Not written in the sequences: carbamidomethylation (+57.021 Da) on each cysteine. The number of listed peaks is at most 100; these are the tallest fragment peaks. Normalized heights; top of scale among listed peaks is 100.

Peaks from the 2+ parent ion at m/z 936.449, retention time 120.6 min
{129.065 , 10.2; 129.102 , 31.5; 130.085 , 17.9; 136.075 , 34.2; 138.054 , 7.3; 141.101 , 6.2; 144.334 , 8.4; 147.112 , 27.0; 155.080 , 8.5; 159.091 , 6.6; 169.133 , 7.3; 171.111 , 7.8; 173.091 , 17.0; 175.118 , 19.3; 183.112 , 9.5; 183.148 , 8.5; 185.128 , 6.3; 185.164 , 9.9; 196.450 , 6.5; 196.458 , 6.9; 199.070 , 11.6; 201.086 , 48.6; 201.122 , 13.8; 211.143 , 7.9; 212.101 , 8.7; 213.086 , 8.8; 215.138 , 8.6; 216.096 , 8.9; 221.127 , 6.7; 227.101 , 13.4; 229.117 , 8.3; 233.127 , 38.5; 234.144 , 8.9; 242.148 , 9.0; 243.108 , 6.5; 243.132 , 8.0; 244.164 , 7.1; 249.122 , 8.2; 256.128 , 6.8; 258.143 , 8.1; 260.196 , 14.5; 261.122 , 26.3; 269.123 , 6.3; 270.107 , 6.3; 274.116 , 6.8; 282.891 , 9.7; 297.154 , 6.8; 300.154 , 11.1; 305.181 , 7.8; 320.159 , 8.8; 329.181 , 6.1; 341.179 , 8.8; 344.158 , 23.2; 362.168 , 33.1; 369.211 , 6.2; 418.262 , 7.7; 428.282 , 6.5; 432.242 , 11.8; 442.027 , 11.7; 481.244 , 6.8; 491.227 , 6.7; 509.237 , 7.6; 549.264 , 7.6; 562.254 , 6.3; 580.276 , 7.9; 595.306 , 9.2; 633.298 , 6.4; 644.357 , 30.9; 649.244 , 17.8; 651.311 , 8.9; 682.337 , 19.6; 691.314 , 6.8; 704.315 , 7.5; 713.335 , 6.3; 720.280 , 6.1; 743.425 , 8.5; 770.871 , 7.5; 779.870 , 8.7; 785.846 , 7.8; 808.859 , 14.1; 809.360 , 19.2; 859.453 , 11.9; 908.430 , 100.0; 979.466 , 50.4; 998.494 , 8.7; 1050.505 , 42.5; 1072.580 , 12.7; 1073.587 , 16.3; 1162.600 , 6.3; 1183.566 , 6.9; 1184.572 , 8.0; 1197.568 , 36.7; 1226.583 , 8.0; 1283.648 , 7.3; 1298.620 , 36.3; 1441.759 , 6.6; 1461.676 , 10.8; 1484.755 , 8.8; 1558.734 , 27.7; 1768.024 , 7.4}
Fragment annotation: [(147.112, "y1"), (260.196, "y2"), (432.242, "y4"), (595.306, "y5"), (682.337, "y6"), (908.430, "y8"), (979.466, "y9"), (1050.505, "y10"), (1197.568, "y11"), (1298.620, "y12"), (1461.676, "y13"), (1558.734, "y14"), (779.870, "y14 2+"), (201.086, "b2"), (129.102, "y1-H2O"), (130.085, "y1-NH3"), (770.871, "y14-H2O 2+"), (173.091, "a2"), (320.159, "int(TFA)"), (344.158, "int(PYT-H2O)"), (362.168, "int(PYT)"), (509.237, "int(PYTF)"), (580.276, "int(PYTFA)"), (649.244, "int(PESYGD)"), (651.311, "int(PYTFAA)"), (136.075, "imm(Y)")]
Interpretation: AELPYTFAAPESYGDLK
Confidence in the match: high
Alternative assignments: none in contention
Molecular formula: C87H126N18O28; Theoretical neutral mass: 1870.8989 Da; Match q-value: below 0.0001; Order not shown by the fragments: A1-E2, P10-E11, G14-D15

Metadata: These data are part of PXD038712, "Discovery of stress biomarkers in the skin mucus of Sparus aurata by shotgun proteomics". The sample comes from Sparus aurata. Experimental condition: material: skin mucus; treatment: hypoxia. Peptides were produced with trypsin as the protease. The data come from Q Exactive.